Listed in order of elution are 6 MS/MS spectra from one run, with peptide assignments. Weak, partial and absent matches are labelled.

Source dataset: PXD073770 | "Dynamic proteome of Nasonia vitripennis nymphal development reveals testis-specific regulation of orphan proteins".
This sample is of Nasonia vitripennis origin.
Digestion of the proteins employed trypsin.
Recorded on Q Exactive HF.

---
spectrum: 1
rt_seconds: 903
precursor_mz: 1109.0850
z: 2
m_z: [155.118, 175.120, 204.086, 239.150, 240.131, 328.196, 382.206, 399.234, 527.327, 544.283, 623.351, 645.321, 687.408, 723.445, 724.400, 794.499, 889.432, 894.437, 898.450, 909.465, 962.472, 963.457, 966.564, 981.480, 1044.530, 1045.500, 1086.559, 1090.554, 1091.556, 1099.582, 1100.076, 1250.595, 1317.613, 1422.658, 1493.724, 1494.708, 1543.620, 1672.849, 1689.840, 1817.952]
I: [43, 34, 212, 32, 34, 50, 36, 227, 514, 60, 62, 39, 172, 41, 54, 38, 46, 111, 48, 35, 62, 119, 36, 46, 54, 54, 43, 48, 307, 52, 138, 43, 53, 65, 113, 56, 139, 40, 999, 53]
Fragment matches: 175.120 [y1], 239.150 [b2-H2O], 240.131 [b2-NH3], 328.196 [b3], 382.206 [b4-NH3], 399.234 [b4], 527.327 [b5], 544.283 [y5], 645.321 [y6], 723.445 [b7], 794.499 [b8], 909.465 [y19²⁺], 966.564 [b10], 1044.530 [y22²⁺], 1045.500 [y11-NH3], 1099.582 [precursor-H2O²⁺], 1100.076 [precursor-NH3²⁺], 1250.595 [y13], 1422.658 [y15], 1493.724 [y16], 1689.840 [y18], 1817.952 [y19]
ID: KQAAKPVATASTSATASTPGQSR as its M+1 isotope
Estimated probability: 0.90
PTMs: none; Bond coverage: 10 of 22; Source protein: Uncharacterized protein (100677997, A0A7M7IVL4)

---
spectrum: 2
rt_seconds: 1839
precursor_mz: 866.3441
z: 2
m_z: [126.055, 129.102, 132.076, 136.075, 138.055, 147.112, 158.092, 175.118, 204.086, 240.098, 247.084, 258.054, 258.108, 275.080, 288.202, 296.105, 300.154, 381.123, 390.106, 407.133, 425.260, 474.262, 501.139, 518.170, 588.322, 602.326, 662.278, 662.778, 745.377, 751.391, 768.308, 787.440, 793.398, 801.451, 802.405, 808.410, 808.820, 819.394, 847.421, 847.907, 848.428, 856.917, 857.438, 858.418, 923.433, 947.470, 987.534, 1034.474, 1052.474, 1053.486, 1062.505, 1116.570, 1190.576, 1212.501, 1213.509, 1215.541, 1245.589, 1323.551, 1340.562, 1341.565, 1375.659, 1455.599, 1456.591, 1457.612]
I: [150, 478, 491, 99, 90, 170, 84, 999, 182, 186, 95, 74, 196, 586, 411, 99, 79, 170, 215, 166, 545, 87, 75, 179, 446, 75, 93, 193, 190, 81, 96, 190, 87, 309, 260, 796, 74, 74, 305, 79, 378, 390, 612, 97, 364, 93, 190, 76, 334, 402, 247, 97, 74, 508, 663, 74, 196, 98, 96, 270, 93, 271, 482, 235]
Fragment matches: 136.075 [imm. Y], 158.092 [y1-NH3], 175.118 [y1], 247.084 [a2], 258.054 [b2-NH3], 275.080 [b2], 288.202 [y2], 390.106 [b3], 425.260 [y3], 501.139 [b4-NH3], 518.170 [b4], 588.322 [y4], 662.278 [y10-NH3²⁺], 662.778 [y10-NH3²⁺+i], 751.391 [y5], 808.410 [y6], 923.433 [y7], 1034.474 [y8-H2O], 1052.474 [y8], 1053.486 [y8+i], 1212.501 [y9], 1213.509 [y9+i], 1323.551 [y10-NH3], 1340.562 [y10], 1341.565 [y10+i], 1455.599 [y11], 1456.591 [y11+i]
ID: NC[+57.0215]DQC[+57.0215]EDGYYHIR as its M+2 isotope
Estimated probability: 0.99
PTMs: carbamidomethylation on C2 and carbamidomethylation on C5; Bond coverage: 11 of 12; Source protein: Laminin subunit gamma-1 (A0A7M7G9M7)

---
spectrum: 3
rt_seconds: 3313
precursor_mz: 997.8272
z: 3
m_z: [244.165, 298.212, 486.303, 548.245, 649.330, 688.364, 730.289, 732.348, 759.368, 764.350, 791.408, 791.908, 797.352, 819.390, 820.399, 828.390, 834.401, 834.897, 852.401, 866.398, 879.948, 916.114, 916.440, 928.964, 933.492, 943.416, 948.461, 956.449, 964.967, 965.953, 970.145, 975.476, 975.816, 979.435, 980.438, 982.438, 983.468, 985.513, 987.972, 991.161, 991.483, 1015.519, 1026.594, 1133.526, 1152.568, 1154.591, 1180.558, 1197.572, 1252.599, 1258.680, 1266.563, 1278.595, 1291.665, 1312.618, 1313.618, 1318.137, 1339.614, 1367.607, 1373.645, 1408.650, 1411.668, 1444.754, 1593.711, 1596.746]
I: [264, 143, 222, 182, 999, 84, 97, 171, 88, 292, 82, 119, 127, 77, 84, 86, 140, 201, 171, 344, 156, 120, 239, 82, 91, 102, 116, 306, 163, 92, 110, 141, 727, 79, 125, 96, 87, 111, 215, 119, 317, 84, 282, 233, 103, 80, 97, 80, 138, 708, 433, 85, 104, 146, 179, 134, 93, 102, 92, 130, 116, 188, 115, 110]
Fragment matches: 244.165 [y2], 486.303 [y5], 548.245 [b4], 688.364 [y7], 764.350 [b13-H2O²⁺], 791.408 [y14²⁺], 791.908 [y14²⁺+i], 819.390 [b7], 820.399 [b7+i], 866.398 [b14²⁺], 928.964 [y16²⁺], 991.161 [precursor-H2O³⁺], 991.483 [precursor-NH3³⁺], 1133.526 [b10], 1252.599 [b21²⁺], 1258.680 [y12], 1373.645 [b24²⁺], 1408.650 [b12], 1444.754 [y13]
ID: RFEDATVQADM[+15.9949]KHWPFNVISDGGKPK as its M+2 isotope
Estimated probability: 0.90
PTMs: oxidation on M11; Bond coverage: 9 of 25; Source protein: Heat shock 70 kDa protein cognate 4 (100114493, A0A7M6UWG2)

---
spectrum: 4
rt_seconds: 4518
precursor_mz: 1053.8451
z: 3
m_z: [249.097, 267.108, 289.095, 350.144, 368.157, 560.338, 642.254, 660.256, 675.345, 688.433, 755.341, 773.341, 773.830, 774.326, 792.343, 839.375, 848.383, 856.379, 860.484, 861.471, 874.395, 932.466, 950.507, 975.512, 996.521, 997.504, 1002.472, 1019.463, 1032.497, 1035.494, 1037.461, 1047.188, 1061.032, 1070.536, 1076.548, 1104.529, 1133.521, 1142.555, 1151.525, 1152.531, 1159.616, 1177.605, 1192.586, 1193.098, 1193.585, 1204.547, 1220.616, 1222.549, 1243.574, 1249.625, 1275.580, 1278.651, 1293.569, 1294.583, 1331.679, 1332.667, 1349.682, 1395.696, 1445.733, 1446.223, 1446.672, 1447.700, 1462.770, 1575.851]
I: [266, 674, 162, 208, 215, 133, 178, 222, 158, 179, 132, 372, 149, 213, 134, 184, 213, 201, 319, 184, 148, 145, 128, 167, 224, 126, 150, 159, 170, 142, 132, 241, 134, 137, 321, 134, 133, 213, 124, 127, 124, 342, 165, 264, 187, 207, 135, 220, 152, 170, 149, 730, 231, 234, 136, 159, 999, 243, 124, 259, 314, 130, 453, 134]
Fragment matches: 249.097 [b2-H2O], 267.108 [b2], 289.095 [int(C[+57.0215]Q)], 350.144 [b3-H2O], 368.157 [b3], 560.338 [y5], 642.254 [b5-H2O], 660.256 [b5], 675.345 [y13²⁺], 688.433 [y6], 755.341 [b6-H2O], 773.341 [b6], 839.375 [b14-NH3²⁺], 856.379 [b7-H2O], 860.484 [y8], 874.395 [b7], 932.466 [y17²⁺], 975.512 [y9], 1019.463 [b8-H2O], 1037.461 [b8], 1076.548 [y10], 1177.605 [y11], 1192.586 [y22²⁺], 1193.098 [y22²⁺+i], 1204.547 [b10-H2O], 1222.549 [b10], 1275.580 [b11-H2O], 1278.651 [y12], 1293.569 [b11], 1294.583 [b11+i], 1331.679 [y13-H2O], 1332.667 [y13-NH3], 1349.682 [y13], 1445.733 [y26²⁺], 1446.223 [y26²⁺+i], 1462.770 [y14], 1575.851 [y15]
ID: EHTYELTYNAAC[+57.0215]QLIATTTDGDKSNLVK as its M+3 isotope
Estimated probability: 0.60
Also possible: EHTYELTYNAAC[+57.0215]Q[+0.9840]LIATTTDGDKSNLVK as its M+2 isotope 0.35; EHTYELTYN[+0.9840]AAC[+57.0215]QLIATTTDGDKSNLVK as its M+2 isotope 0.05
The 1 Da shift has two readings: isotope or deamidation.

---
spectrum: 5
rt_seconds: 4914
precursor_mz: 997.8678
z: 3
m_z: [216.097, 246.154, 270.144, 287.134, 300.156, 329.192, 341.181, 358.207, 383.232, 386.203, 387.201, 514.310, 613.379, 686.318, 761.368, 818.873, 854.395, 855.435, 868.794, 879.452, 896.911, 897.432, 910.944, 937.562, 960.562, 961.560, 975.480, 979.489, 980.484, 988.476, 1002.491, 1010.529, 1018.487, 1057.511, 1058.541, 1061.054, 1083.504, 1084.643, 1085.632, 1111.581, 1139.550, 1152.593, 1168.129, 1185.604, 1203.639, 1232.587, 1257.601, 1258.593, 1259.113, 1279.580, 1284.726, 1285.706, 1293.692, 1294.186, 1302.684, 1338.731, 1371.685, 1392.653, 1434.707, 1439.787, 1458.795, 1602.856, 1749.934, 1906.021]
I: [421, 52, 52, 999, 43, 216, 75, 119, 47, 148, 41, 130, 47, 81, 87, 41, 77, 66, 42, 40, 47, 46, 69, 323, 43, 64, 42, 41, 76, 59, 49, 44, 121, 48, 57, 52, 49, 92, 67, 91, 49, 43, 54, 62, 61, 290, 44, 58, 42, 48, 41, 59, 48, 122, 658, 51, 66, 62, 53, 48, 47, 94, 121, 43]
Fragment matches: 216.097 [b2], 270.144 [int(PTA)], 287.134 [b3], 329.192 [y3], 358.207 [a4], 386.203 [b4], 514.310 [y5], 613.379 [y6], 937.562 [y9], 1010.529 [y20²⁺], 1061.054 [y21²⁺], 1084.643 [y10], 1111.581 [y22²⁺], 1168.129 [y23²⁺], 1203.639 [y24²⁺], 1284.726 [y12], 1293.692 [y26-H2O²⁺], 1294.186 [y26-NH3²⁺], 1302.684 [y26²⁺], 1458.795 [y14], 1602.856 [y16], 1749.934 [y17], 1906.021 [y19]
ID: TNAVPTALTTNGVFGSSSSLFPNLVGKPGR as its M+2 isotope
Estimated probability: 0.99
PTMs: none; Bond coverage: 18 of 29

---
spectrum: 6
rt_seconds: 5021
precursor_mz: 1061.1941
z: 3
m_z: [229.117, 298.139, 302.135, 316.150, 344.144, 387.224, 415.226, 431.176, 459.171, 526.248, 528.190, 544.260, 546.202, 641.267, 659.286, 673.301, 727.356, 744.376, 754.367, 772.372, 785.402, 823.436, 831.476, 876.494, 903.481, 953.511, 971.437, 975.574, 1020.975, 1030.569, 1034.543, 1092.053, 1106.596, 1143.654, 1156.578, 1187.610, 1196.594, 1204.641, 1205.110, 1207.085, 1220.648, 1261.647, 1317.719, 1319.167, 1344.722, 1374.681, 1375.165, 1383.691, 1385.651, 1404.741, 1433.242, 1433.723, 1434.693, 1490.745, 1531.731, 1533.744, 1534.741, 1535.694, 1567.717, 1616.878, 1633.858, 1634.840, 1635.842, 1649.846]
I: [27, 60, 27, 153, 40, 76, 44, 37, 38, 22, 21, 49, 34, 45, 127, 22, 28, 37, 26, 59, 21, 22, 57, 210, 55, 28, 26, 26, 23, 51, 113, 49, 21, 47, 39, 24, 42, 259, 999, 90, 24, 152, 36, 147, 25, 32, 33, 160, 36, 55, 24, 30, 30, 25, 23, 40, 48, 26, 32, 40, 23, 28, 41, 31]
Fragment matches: 229.117 [int(VE)], 298.139 [b3-H2O], 302.135 [int(SDV)], 316.150 [b3], 344.144 [int(DVE)], 387.224 [a4], 415.226 [b4], 431.176 [int(SDVE)], 459.171 [int(DVED)], 526.248 [b5-H2O], 544.260 [b5], 641.267 [b6-H2O], 659.286 [b6], 744.376 [a7], 754.367 [b7-H2O], 772.372 [b7], 876.494 [y7], 903.481 [y15²⁺], 975.574 [y8], 1034.543 [y17²⁺], 1092.053 [y18²⁺], 1106.596 [y9], 1156.578 [y19²⁺], 1196.594 [y20-NH3²⁺], 1205.110 [y20²⁺], 1220.648 [y10], 1261.647 [y21²⁺], 1319.167 [y22²⁺], 1374.681 [y23-H2O²⁺], 1375.165 [y23-NH3²⁺], 1383.691 [y23²⁺], 1433.242 [y24²⁺], 1490.745 [y25²⁺], 1531.731 [b13], 1649.846 [y14]
ID: LSDVEDLPEDYVRPQGFNMVPSILQYR as its M+1 isotope
Estimated probability: 0.99
PTMs: none; Bond coverage: 15 of 26